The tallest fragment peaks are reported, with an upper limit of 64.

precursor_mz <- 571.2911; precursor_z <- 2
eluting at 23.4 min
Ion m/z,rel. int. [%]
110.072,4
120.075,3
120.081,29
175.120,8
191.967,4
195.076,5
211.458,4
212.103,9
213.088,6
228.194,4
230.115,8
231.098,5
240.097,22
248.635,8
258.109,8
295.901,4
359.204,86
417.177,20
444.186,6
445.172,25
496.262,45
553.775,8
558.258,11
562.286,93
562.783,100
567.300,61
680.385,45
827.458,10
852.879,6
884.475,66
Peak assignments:
  110.07 H immonium
  120.08 F immonium
  175.12 y1
  230.12 a2
  240.10 b2-H2O
  258.11 b2
  359.20 y3
  444.19 b4-H2O
  445.17 b4-NH3
  496.26 y4
  558.26 b5-NH3
  562.29 parent-H2O(2+)
  562.78 parent-NH3(2+)
  567.30 y5
  680.39 y6
  827.46 y7
  884.48 y8
Possible peptides:
  QEGFLAHPSR, probability 99%
Chemical formula: C50H76N16O15; Calculated monoisotopic mass: 1140.5676 Da; Share of listed intensity explained: 88%; Bonds covered: 7 of 9; Protein match: ETS translocation variant 1 (ETV1, P50549); Position in protein: 279-288; Precursor neutral mass: 1140.568 Da

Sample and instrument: Sampled organism(s): Homo sapiens. The proteins had been digested by trypsin. Fragmented by HCD.